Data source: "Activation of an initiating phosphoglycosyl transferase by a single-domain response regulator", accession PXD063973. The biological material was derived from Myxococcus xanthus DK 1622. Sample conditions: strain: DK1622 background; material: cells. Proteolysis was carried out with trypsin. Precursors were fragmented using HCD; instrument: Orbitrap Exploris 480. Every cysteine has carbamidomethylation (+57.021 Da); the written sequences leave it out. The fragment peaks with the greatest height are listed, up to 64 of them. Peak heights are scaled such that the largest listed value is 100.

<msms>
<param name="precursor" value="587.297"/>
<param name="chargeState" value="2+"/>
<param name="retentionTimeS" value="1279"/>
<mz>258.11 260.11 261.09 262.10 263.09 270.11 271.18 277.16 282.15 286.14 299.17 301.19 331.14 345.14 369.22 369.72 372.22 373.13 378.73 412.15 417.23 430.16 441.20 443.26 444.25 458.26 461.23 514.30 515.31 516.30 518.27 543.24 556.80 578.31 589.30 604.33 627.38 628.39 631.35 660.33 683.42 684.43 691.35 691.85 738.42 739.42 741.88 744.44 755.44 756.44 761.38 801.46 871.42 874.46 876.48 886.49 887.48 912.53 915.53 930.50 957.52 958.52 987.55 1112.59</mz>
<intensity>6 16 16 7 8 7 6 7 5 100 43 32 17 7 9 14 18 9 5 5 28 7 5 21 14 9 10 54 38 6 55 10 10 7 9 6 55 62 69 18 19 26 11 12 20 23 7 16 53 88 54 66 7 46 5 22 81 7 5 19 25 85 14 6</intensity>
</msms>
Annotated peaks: a4 = 345.14; b4 = 373.13; b5-H2O = 412.15; y4 = 417.23; b5 = 430.16; y5 = 518.27; b6 = 543.24; y6 = 631.35; y7 = 744.44; y8 = 801.46; y9 = 930.50
Peptide: N[Deamidated]GAEGLLTGANR (95%)
Formula: C47H80N16O19 | Calculated mass: 1172.5786 Da | Share of listed intensity explained: 19% | Bond coverage: 6 of 11 | Protein's organism: Myxococcus xanthus | Residues the ladder does not order: N1-A3, G9-R12